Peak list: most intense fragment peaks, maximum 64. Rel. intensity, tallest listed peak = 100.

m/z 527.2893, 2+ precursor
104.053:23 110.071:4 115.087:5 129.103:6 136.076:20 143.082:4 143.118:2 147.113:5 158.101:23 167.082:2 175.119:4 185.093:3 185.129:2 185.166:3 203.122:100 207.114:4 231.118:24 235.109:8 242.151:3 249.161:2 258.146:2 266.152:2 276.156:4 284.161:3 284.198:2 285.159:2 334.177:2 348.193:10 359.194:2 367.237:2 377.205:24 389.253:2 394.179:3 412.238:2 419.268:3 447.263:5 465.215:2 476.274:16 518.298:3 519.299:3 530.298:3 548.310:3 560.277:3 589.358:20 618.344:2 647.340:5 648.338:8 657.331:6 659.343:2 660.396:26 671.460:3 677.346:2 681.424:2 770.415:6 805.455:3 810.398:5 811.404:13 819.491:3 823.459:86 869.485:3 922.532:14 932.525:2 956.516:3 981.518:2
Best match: MVYALVTEK
Chance of being right: 0.99
PTMs: none | Chemical formula: C48H80N10O14S | Intensity explained: 74% | Cleavages seen: 8 of 8 | From protein: DNA-binding domain, excisionase family (DVU_3193, Q725M0) | Residues: 83-91 | Species: Nitratidesulfovibrio vulgaris
Explained peaks: imm(M) (104.053); y1-H2O (129.103); imm(Y) (136.076); y1 (147.113); AL internal (185.129); a2 (203.122); YA-CO internal (207.114); b2 (231.118); YA internal (235.109); y2-H2O (258.146); y2 (276.156); ALV internal (284.198); VYA internal (334.177); YAL internal (348.193); y3-H2O (359.194); y3 (377.205); b3 (394.179); y7++ (412.238); VYAL internal (447.263); b4 (465.215); y4 (476.274); y5 (589.358); y6 (660.396); y7-H2O (805.455); y7 (823.459); y8 (922.532)
Probable co-eluting peptide: AGLYEEITR (2+), giving y1 (175.119); b3 (242.151); y3 (389.253); y4 (518.298); y5 (647.340); y6 (810.398)

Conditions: Organisms in this study: Nitratidesulfovibrio vulgaris str. Hildenborough and Methanococcus maripaludis S2. Sample details: material: whole cells; medium: CCMA medium, anaerobic, 37 °C; time: stationary phase. Proteolytic enzyme: trypsin. The instrument was Orbitrap Exploris 480, and the fragmentation method was HCD.